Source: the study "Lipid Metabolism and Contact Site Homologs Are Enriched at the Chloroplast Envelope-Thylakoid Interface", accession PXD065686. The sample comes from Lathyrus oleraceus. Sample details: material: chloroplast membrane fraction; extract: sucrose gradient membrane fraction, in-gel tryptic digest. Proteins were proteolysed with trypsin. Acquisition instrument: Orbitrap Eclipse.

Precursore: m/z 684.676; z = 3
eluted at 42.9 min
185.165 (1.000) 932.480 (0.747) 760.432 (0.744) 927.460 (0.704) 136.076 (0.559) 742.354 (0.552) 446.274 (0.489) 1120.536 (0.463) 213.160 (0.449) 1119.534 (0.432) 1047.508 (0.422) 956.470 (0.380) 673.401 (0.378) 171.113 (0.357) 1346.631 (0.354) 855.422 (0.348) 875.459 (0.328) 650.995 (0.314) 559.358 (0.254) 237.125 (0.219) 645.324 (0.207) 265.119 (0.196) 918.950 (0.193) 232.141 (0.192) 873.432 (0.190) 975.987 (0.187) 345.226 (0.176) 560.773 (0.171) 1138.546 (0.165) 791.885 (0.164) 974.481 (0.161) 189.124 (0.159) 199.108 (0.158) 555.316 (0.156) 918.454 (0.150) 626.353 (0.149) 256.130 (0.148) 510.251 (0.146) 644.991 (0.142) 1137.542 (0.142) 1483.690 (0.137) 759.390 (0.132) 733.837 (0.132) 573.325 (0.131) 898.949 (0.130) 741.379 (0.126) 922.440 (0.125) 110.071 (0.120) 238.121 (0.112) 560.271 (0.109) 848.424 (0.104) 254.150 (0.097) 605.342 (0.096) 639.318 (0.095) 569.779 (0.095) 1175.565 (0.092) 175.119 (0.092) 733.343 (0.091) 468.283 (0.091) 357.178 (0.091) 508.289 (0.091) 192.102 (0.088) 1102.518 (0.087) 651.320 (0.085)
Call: TPGTIVHGNQDGN[Deamidated]SNLTIGR, probability 0.90; else TPGTLVHGNQDGN[Deamidated]SNLTIGR, probability 0.10
Modifications: deamidation on N13 | Elemental formula: C84H138N28O32 | Backbone bonds with an ion: 18 of 19 | Observed mass: 2051.006 Da | Order taken from the database: G8-N9
Explained peaks, taking the likeliest candidate:
m/z 110.071: immonium H
m/z 171.113: a2
m/z 175.119: y1
m/z 185.165: internal-IV-CO
m/z 199.108: b2
m/z 213.160: internal-IV
m/z 232.141: y2
m/z 238.121: b3-H2O
m/z 256.130: b3
m/z 345.226: y3
m/z 357.178: b4
m/z 446.274: y4
m/z 468.283: internal-PGTIV
m/z 559.358: y5
m/z 560.773: b11 2+
m/z 605.342: internal-PGTIVH
m/z 650.995: y19 3+
m/z 673.401: y6
m/z 733.343: y14-H2O 2+
m/z 733.837: y14-NH3 2+
m/z 742.354: y14 2+
m/z 760.432: y7
m/z 791.885: y15 2+
m/z 848.424: y16 2+
m/z 875.459: y8
m/z 898.949: y17 2+
m/z 918.454: y18-H2O 2+
m/z 918.950: y18-NH3 2+
m/z 927.460: y18 2+
m/z 932.480: y9
m/z 975.987: y19 2+
m/z 1047.508: y10
m/z 1120.536: b11
m/z 1175.565: y11
m/z 1346.631: y13
m/z 1483.690: y14